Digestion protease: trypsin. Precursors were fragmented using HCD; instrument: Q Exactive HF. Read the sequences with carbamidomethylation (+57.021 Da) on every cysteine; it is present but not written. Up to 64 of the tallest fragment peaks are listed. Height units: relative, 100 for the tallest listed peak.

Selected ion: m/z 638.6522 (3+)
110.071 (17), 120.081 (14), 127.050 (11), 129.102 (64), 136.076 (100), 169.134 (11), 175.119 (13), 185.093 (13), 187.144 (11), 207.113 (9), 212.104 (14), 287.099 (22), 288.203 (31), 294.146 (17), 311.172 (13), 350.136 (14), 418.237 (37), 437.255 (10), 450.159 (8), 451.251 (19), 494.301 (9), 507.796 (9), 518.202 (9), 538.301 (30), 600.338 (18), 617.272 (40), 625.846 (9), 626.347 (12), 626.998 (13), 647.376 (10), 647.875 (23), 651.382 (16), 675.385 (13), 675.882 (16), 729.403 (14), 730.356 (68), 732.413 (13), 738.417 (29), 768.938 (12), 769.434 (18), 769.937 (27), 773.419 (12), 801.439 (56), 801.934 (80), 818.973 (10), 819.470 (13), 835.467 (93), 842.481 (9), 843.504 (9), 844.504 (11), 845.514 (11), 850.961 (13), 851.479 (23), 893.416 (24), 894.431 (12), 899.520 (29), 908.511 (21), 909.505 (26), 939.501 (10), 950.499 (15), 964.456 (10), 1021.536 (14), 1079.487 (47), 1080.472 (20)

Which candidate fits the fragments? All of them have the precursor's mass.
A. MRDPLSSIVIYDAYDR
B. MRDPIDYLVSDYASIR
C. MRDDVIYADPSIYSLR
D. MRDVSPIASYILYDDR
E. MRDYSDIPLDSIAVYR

C, namely MRDDVIYADPSIYSLR.

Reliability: 99%
Peaks accounted for: 136.076 (Imm-Y), 835.467 (y7), 730.356 (b6), 1079.487 (b9), 617.272 (b5), 418.237 (y7++), 288.203 (y2), 538.301 (y4), 738.417 (y6), 893.416 (b7), 651.382 (y5), 950.499 (y8), 1021.536 (y9), 350.136 (int YAD), 175.119 (y1), 185.093 (int PS), 964.456 (b8), 518.202 (b4)